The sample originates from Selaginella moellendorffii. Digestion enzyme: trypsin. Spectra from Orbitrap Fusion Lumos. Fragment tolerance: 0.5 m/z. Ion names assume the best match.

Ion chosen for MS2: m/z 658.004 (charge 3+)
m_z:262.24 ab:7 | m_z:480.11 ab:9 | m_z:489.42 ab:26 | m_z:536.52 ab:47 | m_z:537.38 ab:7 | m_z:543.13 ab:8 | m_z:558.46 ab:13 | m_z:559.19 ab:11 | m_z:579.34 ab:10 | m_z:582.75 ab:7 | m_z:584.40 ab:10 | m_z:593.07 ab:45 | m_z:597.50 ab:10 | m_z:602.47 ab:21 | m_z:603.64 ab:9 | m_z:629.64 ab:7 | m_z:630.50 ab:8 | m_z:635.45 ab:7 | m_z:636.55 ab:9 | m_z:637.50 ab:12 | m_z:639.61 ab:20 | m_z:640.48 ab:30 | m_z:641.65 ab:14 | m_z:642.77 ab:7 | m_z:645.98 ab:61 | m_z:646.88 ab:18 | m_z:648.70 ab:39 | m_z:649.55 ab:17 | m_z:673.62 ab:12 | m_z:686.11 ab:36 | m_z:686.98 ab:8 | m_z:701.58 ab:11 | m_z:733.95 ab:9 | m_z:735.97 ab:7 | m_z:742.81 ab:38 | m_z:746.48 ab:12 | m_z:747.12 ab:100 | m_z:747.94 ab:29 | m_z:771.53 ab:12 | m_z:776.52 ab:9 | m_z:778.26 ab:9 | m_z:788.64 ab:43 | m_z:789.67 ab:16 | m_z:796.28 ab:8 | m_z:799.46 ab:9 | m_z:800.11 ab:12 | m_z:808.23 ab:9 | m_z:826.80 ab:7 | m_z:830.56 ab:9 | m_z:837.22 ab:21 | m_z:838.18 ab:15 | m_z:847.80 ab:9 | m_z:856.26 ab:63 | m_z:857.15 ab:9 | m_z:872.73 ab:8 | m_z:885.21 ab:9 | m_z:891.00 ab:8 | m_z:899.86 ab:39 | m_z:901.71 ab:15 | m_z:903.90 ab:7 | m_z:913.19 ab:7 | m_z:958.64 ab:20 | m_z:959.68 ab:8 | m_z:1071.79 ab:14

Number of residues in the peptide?
A total of 18 residues.

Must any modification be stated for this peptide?
None to report.

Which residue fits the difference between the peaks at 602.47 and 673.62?
Taking the difference yields 71.15, in agreement with alanine (A), residue mass 71.04.

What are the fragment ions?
[(262.24, "y2"), (489.42, "y4"), (602.47, "y5"), (673.62, "y6"), (788.64, "y7"), (901.71, "y8"), (830.56, "b8"), (958.64, "b9"), (480.11, "b9^2"), (1071.79, "b10"), (536.52, "b10^2"), (593.07, "b11^2"), (686.11, "b13^2"), (742.81, "b14^2"), (799.46, "b15^2"), (856.26, "b16^2"), (899.86, "b17^2"), (603.64, "y5 isotope"), (789.67, "y7 isotope"), (959.68, "b9 isotope")]

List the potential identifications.
KGDEEEAAQLLDALNLSR - firm, 99%